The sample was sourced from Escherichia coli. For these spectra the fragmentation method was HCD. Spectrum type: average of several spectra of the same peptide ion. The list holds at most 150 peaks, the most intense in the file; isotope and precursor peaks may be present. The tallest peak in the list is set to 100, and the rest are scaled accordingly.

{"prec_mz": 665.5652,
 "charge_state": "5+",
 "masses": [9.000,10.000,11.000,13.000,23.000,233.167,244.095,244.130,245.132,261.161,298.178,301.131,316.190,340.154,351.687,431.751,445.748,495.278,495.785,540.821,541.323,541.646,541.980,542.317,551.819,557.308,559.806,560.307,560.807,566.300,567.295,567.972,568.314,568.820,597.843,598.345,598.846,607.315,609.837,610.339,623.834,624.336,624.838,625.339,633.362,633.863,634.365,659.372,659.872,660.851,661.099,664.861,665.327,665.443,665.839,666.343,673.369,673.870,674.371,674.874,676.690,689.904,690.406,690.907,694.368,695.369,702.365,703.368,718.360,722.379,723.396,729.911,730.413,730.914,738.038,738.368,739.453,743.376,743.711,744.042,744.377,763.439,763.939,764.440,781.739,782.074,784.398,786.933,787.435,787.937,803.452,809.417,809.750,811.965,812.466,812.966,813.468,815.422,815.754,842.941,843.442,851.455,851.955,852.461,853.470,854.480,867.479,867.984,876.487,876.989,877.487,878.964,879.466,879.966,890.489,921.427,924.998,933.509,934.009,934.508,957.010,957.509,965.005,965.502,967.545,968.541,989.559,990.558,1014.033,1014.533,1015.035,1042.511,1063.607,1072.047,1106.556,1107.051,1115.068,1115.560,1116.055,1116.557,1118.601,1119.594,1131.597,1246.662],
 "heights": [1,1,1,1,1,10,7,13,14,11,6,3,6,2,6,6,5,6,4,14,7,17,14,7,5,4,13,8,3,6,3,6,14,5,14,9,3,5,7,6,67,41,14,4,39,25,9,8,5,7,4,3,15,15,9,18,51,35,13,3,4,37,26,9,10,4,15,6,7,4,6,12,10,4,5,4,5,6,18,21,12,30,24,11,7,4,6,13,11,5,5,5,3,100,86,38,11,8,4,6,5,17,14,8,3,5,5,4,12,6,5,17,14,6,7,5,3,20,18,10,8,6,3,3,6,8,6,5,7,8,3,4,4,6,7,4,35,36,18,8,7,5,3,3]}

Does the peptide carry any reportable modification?
No modifications to list.

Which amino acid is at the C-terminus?
Arginine [R].

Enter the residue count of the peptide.
It has 29 residues.

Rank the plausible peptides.
ITEGRHPVVEQVLNEPFIANPLNLSPQRR
Probability: 99%

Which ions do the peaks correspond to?
233.17 [internal FI-CO] | 244.10 [internal NE] | 245.13 [internal PF] | 261.16 [internal FI] | 298.18 [internal LSP] | 316.19 [a3] | 445.75 [b8 2+] | 540.82 [y9 2+] | 541.32 [y9 2+ 13C] | 541.65 [y14 3+] | 541.98 [y14 3+ 13C] | 542.32 [y14 3+ 13C2] | 557.31 [b5] | 559.81 [b10 2+] | 560.31 [b10 2+ 13C] | 560.81 [b10 2+ 13C2] | 567.97 [b15 3+] | 597.84 [y10 2+] | 598.35 [y10 2+ 13C] | 598.85 [y10 2+ 13C2] | 623.83 [b11 2+] | 624.34 [b11 2+ 13C] | 624.84 [b11 2+ 13C2] | 625.34 [b11 2+ 13C3] | 633.36 [y11 2+] | 633.86 [y11 2+ 13C] | 634.37 [y11 2+ 13C2] | 673.37 [b12 2+] | 673.87 [b12 2+ 13C] | 674.37 [b12 2+ 13C2] | 674.87 [b12 2+ 13C3] | 689.90 [y12 2+] | 690.41 [y12 2+ 13C] | 690.91 [y12 2+ 13C2] | 694.37 [b6] | 695.37 [b6 13C] | 729.91 [b13 2+] | 730.41 [b13 2+ 13C] | 730.91 [b13 2+ 13C2] | 763.44 [y13 2+] | 763.94 [y13 2+ 13C] | 764.44 [y13 2+ 13C2] | 786.93 [b14 2+] | 787.44 [b14 2+ 13C] | 787.94 [b14 2+ 13C2] | 803.45 [y14-NH3 2+] | 811.97 [y14 2+] | 812.47 [y14 2+ 13C] | 812.97 [y14 2+ 13C2] | 813.47 [y14 2+ 13C3] | 842.94 [b15-NH3 2+] | 843.44 [b15-NH3 2+ 13C] | 851.46 [b15 2+] | 851.96 [b15 2+ 13C] | 852.46 [b15 2+ 13C2] | 867.48 [y15-H2O 2+] | 867.98 [y15-H2O 2+ 13C] | 876.49 [y15 2+] | 876.99 [y15 2+ 13C] | 877.49 [y15 2+ 13C2] | 890.49 [b8] | 925.00 [y16-NH3 2+] | 933.51 [y16 2+] | 934.01 [y16 2+ 13C] | 934.51 [y16 2+ 13C2] | 965.01 [b17-NH3 2+] | 965.50 [b17-NH3 2+ 13C] | 989.56 [b9] | 990.56 [b9 13C] | 1063.61 [y9-NH3] | 1118.60 [b10] | 1119.59 [b10 13C] | 1246.66 [b11]

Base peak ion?
That's y14 2+ at m/z 811.965, in other words the last 14 residues (PFIANPLNLSPQRR), charge 2+.